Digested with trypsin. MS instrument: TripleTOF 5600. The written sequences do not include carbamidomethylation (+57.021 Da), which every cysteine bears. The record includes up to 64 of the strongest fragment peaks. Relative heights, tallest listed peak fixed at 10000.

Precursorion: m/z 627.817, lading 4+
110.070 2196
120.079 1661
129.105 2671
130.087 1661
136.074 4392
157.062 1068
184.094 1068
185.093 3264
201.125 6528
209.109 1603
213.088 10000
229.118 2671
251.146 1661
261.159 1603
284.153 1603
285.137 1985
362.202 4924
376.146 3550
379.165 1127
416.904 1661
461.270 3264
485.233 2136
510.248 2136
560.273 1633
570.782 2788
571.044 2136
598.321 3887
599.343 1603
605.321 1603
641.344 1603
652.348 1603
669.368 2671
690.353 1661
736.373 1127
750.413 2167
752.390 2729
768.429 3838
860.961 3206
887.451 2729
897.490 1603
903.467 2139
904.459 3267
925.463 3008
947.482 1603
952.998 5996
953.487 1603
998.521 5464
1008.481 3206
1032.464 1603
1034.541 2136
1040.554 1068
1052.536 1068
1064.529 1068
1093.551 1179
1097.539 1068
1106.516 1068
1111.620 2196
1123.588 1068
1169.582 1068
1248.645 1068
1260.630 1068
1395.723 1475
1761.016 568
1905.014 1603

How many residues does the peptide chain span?
Its length is 22 residues.

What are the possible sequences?
DIPDYPSPVEFHITEVAHVTNK
Probability: 99%

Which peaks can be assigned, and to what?
imm(H): 110.07
imm(F): 120.08
y1-17: 130.09
imm(Y): 136.07
PS internal: 185.09
a2: 201.13
PD internal: 213.09
b2: 229.12
y2: 261.16
FH internal: 285.14
y3: 362.20
y4: 461.27
y5: 598.32
y6-17: 652.35
y6: 669.37
y7-18: 750.41
y7: 768.43
y15(2+): 860.96
y8: 897.49
y16(2+): 904.46
y17(2+): 953.00
y9: 998.52
y18(2+): 1034.54
y10: 1111.62
y11: 1248.65
y12: 1395.72
y17: 1905.01

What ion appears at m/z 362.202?
The ion observed at m/z 362.202 is y3. It represents the last 3 residues (TNK), charge 1+.

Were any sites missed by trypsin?
It has none.

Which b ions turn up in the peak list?
b2.

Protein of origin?
Uncharacterized protein LOC122145625 (LOC122145625, A0A9Q9Y9F5), residues 48 to 69.